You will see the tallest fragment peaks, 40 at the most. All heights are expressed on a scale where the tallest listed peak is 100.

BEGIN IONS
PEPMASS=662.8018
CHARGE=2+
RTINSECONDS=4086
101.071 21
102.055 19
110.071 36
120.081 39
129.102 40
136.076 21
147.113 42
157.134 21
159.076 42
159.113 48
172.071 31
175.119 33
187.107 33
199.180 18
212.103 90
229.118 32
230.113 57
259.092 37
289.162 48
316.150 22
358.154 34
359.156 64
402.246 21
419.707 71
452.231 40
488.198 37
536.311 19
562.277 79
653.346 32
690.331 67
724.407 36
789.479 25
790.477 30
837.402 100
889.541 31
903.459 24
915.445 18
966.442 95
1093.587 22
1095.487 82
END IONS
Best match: (+43.01)-SVEEFQC(+57.02)LNR 99%
Formula: C54H85N17O20S | Share of listed intensity explained: 56% | Bonds covered: 8 of 9 | Order not shown by the fragments: S1-V2
Ions assigned: Imm-Q = 101.071, Imm-E = 102.055, Imm-F = 120.081, y1 = 175.119, b2-H2O = 212.103, int. VE = 229.118, b2 = 230.113, int. EE = 259.092, y2 = 289.162, b3 = 359.156, y3 = 402.246, b4 = 488.198, y4 = 562.277, y5 = 690.331, y6 = 837.402, y7 = 966.442, y8 = 1095.487

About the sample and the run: The biological source of the sample is Homo sapiens. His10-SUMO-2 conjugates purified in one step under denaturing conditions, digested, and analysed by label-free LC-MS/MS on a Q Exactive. Protein digestion was performed with trypsin. The fragments were produced by HCD.